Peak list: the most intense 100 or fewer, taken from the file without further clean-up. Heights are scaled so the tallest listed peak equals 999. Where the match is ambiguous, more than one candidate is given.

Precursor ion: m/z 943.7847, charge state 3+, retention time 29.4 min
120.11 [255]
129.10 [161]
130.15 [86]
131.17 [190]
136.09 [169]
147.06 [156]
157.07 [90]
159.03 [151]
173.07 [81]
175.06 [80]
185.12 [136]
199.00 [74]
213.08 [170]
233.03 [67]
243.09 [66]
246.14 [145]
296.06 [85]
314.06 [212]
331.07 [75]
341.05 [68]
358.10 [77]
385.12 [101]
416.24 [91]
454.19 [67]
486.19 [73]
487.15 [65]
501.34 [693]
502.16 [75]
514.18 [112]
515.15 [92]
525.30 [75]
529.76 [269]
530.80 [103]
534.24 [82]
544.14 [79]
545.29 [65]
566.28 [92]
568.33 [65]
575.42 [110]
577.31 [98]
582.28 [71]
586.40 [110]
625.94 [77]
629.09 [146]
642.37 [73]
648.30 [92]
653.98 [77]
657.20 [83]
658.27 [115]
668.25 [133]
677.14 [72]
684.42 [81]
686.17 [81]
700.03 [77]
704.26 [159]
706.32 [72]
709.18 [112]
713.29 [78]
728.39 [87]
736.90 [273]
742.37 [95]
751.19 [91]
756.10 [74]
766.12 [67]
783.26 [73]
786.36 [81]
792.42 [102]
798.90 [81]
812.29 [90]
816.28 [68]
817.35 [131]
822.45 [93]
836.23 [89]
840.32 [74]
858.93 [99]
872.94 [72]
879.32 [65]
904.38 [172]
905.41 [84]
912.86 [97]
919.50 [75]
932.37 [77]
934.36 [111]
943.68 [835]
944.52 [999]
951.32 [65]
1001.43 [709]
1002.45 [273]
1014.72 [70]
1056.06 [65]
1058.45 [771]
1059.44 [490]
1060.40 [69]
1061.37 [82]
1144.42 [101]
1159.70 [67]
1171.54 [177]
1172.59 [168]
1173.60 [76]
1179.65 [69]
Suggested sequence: SAPDTAEDYKNDFGFLGPSLC[Carbamidomethyl]QAVVK 0.99
Modified residues: carbamidomethylation on C21; Calculated mass: 2828.3327 Da; Share of listed intensity explained: 36%; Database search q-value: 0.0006; Source protein: Transcription initiation factor TFIID subunit 6 (Taf6, P49847); Residues: 435-460; Observed mass: 2828.332 Da
Peak labels:
| m/z | ion |
|---|---|
| 147.06 | y1+ |
| 246.14 | y2+ |
| 416.24 | y4+ |
| 704.26 | y6+ |
| 817.35 | y7+ |
| 904.38 | y8+ |
| 1001.43 | y9+ |
| 501.34 | y9++ |
| 1058.45 | y10+ |
| 529.76 | y10++ |
| 1171.54 | y11+ |
| 586.40 | y11++ |
| 1179.65 | y21++ |
| 159.03 | b2+ |
| 1061.37 | b10-NH3+ |
| 120.11 | Imm-F |
| 136.09 | Imm-Y |
| 905.41 | y8+ isotope |
| 1002.45 | y9+ isotope |
| 1059.44 | y10+ isotope |

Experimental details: The study's record names Drosophila melanogaster and Homo sapiens. Proteolytic enzyme: trypsin. MS/MS acquired on Orbitrap Fusion. Low-resolution MS/MS; allow 0.5 m/z on fragment masses.